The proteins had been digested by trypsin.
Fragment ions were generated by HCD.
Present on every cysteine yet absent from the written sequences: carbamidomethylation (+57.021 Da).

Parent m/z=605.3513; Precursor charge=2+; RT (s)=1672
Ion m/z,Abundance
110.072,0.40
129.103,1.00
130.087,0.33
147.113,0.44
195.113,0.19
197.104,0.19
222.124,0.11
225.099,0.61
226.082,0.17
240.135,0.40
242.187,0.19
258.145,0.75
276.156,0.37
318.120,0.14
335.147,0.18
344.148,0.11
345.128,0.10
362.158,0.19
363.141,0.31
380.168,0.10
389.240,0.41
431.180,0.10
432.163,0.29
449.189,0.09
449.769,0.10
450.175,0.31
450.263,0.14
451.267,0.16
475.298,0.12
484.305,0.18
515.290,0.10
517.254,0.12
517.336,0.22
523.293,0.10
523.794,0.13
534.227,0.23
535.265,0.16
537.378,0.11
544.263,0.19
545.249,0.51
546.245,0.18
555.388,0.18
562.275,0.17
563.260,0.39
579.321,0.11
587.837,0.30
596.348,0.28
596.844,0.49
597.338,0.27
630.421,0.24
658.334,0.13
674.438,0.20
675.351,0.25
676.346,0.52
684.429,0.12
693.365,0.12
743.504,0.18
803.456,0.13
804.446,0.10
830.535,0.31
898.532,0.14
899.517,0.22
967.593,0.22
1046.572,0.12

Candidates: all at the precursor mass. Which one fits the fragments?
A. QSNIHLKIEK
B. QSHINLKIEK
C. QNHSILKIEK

Answer: C
Matches among the b and y ions: 6 for A, 6 for B and 11 for C.

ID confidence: secure, 99%
Matched peaks: 147.113 y1 +K | 276.156 y2 +E | 389.240 y3 +I | 517.336 y4 +K | 630.421 y5 +L | 743.504 y6 +I | 830.535 y7 +S | 967.593 y8 +H | 484.305 y8++ | 380.168 b3 +QNH | 693.365 b6 +SIL | 129.103 y1-H2O | 130.087 y1-NH3 | 258.145 y2-H2O | 475.298 y8-H2O++ | 225.099 b2-H2O | 226.082 b2-NH3 | 362.158 b3-H2O | 363.141 b3-NH3 | 449.189 b4-H2O | 450.175 b4-NH3 | 562.275 b5-H2O | 563.260 b5-NH3 | 676.346 b6-NH3 | 803.456 b7-H2O | 1046.572 b9-NH3 | 523.293 b9-H2O++ | 596.348 parent-H2O++ | 596.844 parent-NH3++ | 242.187 internal-LK | 451.267 internal-HSIL | 110.072 imm. H